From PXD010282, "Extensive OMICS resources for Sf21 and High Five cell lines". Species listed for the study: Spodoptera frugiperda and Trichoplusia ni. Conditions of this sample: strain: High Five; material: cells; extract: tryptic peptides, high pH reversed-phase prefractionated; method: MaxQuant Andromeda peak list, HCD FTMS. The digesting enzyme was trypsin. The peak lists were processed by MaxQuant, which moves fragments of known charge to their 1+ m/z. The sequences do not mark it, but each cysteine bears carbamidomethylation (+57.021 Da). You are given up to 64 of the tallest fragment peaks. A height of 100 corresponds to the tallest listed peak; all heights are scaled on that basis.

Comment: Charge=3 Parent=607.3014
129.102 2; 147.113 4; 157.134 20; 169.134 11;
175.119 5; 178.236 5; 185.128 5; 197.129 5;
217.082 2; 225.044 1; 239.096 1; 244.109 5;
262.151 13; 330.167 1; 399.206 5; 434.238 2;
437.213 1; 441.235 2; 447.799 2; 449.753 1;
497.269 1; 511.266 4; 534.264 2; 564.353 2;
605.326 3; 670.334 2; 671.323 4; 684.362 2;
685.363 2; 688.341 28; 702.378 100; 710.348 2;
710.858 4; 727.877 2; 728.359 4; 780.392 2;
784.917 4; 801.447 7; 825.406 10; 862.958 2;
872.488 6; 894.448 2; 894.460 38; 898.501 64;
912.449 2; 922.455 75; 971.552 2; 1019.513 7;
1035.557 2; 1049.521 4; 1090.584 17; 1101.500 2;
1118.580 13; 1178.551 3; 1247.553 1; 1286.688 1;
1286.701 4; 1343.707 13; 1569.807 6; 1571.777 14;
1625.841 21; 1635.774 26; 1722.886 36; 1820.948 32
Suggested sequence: ALSEIQEHYNVM(ox)LEK - strong
PTMs: oxidation on M12 | Elemental formula: C79H126N20O27S | Calculated mass: 1818.8822 Da | Matched intensity: 12% | Backbone bonds with an ion: 5 of 14 | Species: Trichoplusia ni | Measured neutral mass: 1818.882 Da | Stretches of unproven order: A1-L2, S3-E4, I5-Q6, E7-H8, Y9-E14
What each peak is:
  129.102 y1-18
  147.113 y1
  157.134 a2
  185.128 b2
  710.348 y11^2
  894.448 y7-18
  912.449 y7
  1178.551 y9
  1571.777 y13-64
  1635.774 y13